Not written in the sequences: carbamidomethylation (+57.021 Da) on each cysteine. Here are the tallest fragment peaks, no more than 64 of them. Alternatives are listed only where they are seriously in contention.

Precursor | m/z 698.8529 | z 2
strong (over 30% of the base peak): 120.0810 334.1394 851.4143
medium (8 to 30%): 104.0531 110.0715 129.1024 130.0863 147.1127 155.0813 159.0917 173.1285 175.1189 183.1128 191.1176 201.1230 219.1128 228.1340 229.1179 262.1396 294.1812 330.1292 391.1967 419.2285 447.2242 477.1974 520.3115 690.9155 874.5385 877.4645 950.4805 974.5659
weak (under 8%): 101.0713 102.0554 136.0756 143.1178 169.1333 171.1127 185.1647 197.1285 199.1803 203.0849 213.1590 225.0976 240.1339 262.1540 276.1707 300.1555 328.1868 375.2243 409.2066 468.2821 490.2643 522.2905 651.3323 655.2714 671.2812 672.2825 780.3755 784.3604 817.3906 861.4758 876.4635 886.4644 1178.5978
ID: FADLVAEEFIDK (secure)
Mods: none; Elemental formula: C65H97N13O21; Precursor error: -0.7 ppm; Share of listed intensity explained: 57%; Bond coverage: 10 of 11; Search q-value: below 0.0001; Neutral mass: 1395.691 Da; Stretches of unproven order: F1-A2
Peak annotations: immonium E 102.06 | immonium F 120.08 | y1-H2O 129.10 | y1-NH3 130.09 | internal-VA-CO 143.12 | y1 147.11 | internal-VA 171.11 | internal-LV-CO 185.16 | a2 191.12 | internal-DL-CO 201.12 | internal-LV 213.16 | b2 219.11 | internal-DL 229.12 | y2 262.14 | internal-ADL 300.16 | internal-DLV 328.19 | internal-AEE 330.13 | b3 334.14 | y3 375.22 | a4 419.23 | b4 447.22 | internal-AEEF 477.20 | y4 522.29 | y5 651.33 | y6 780.38 | y7 851.41 | y8 950.48 | y10 1178.60

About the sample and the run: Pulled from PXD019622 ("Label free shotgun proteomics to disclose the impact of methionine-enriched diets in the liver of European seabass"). Material from Dicentrarchus labrax was analysed. Sample details: material: liver; time: 85 days of feeding. Digestion of the proteins employed trypsin. These spectra were measured on Q Exactive.